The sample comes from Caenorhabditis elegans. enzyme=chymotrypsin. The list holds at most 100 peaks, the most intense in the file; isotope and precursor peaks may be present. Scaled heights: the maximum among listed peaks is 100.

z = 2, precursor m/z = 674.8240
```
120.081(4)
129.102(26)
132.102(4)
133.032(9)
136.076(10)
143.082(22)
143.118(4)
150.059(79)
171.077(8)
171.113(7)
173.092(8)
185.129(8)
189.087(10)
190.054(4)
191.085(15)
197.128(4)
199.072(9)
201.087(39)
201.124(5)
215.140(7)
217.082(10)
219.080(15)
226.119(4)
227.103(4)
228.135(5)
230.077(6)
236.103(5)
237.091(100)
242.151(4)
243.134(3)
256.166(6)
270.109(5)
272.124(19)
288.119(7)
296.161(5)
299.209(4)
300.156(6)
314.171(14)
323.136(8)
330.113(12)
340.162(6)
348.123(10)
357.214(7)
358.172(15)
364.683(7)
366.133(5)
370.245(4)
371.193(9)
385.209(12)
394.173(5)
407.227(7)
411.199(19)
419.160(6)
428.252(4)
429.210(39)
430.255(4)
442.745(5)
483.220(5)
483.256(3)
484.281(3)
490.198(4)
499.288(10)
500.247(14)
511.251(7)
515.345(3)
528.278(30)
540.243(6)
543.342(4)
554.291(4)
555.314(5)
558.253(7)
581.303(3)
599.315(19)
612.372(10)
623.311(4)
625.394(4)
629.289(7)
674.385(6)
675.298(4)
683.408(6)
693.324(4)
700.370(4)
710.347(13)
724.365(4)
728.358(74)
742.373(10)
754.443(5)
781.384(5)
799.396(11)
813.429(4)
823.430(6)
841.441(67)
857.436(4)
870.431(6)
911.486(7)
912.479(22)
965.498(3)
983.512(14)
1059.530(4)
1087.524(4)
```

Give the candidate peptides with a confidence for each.
1. DNKAVAEIAAESM (0.99)

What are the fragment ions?
143.08 internal AA, 143.12 internal AV-28, 150.06 y1, 171.11 internal AV, 173.09 internal AE-28, 185.13 internal IA, 189.09 internal ES-28, 199.07 internal ES-18, 201.09 internal AE, 215.14 internal EI-28, 217.08 internal ES, 219.08 y2-18, 230.08 b2, 237.09 y2, 242.15 internal AVA, 243.13 internal EI, 256.17 internal IAA, 270.11 internal AES-18, 272.12 internal AAE, 288.12 internal AES, 296.16 internal AEI-18, 299.21 internal KAV, 300.16 internal VAE, 314.17 internal AEI, 340.16 b3-18, 348.12 y3-18, 358.17 b3, 364.68 b7(2+), 366.13 y3, 370.25 internal KAVA, 371.19 internal AVAE, 385.21 internal AEIA, 411.20 b4-18, 419.16 y4-18, 429.21 b4, 483.26 b10-18(2+), 490.20 y5-18, 511.25 b5-17, 528.28 b5, 581.30 b6-18, 599.32 b6, 710.35 b7-18, 728.36 b7, 823.43 b8-18, 841.44 b8, 912.48 b9, 965.50 b10-18, 983.51 b10

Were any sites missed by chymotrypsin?
No.

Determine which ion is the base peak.
The peak at m/z 237.091 belongs to y2, i.e. the last 2 residues (SM), charge 1+.

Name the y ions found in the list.
y1, y2 and y3.